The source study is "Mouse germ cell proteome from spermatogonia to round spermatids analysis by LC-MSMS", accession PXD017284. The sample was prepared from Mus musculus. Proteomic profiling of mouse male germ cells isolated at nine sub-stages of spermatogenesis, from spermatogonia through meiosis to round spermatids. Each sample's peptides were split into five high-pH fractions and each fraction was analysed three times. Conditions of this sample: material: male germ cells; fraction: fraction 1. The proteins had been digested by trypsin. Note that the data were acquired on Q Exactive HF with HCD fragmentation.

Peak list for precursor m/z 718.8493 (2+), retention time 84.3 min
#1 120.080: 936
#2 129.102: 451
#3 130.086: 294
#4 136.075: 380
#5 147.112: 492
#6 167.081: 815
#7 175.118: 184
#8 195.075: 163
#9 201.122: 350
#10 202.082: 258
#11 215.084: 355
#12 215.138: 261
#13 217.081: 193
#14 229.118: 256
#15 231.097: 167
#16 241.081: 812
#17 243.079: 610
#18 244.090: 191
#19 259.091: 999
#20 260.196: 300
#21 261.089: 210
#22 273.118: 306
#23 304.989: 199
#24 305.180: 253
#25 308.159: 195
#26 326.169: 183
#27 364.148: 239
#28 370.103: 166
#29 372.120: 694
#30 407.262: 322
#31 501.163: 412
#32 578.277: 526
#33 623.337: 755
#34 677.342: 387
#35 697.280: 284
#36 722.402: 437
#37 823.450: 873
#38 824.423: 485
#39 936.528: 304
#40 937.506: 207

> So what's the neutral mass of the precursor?
(m/z − 1.00728) × 2 = 1435.684 Da.

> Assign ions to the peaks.
immonium F at 120.080, y1-H2O at 129.102, y1-NH3 at 130.086, y1 at 147.112, int(TV) at 201.122, a2 at 215.084, int(LT) at 215.138, int(SE) at 217.081, int(EE-CO) at 231.097, int(EE-H2O) at 241.081, b2 at 243.079, int(EE) at 259.091, y2 at 260.196, int(ME) at 261.089, int(SEF) at 364.148, b3 at 372.120, y3 at 407.262, b4 at 501.163, y5 at 623.337, b6-H2O at 697.280, y6 at 722.402, y7 at 823.450, y8 at 936.528

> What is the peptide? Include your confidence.
(pyro)-QMEELTVSEFLK
Certainty: 99%

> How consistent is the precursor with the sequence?
The theoretical m/z is 718.8525, which gives an error of -4.5 ppm.

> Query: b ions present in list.
b2, b3 and b4.